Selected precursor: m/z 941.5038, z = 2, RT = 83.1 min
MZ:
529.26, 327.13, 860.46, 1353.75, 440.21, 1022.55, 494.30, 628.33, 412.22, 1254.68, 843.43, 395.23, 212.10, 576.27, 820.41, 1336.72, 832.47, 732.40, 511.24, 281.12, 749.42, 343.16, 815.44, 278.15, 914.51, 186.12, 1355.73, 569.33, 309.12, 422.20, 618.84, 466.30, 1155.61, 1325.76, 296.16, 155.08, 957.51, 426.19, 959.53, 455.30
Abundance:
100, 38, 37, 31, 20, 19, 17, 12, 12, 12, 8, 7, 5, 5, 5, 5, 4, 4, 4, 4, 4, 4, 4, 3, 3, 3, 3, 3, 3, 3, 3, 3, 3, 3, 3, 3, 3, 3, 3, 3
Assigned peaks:
m/z 529.26: y6
m/z 327.13: internal PGGD
m/z 860.46: b7
m/z 1353.75: b12
m/z 440.21: internal PGGDL
m/z 1022.55: y11
m/z 494.30: internal PPTVV
m/z 628.33: y7
m/z 1254.68: b11
m/z 843.43: b7-NH3
m/z 395.23: internal PPTV
m/z 212.10: internal PGG
m/z 1336.72: b12-NH3
m/z 832.47: a7
m/z 732.40: b6
m/z 511.24: y6-H2O
m/z 343.16: internal GGDL
m/z 278.15: internal PPT-H2O
m/z 186.12: b1
m/z 618.84: b11-H2O²⁺
m/z 1155.61: b10
m/z 1325.76: a12
m/z 296.16: internal PPT
m/z 155.08: internal PG
m/z 957.51: b8
m/z 455.30: b4
What it could be:
  [Carbamidomethyl]-KVGINYQPPTVVPGGDLA [0.20]
  K[Carbamidomethyl]VGINYQPPTVVPGGDLA [0.15]
  something unlisted [0.65]
Measured neutral mass: 1880.993 Da

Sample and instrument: The sample comes from Homo sapiens. Sample conditions: material: frontal cortex; clinical group: Alzheimer's disease. Protein cleavage by Lys-N. The peptide ions were fragmented by HCD; the mass spectrometer was Orbitrap Eclipse.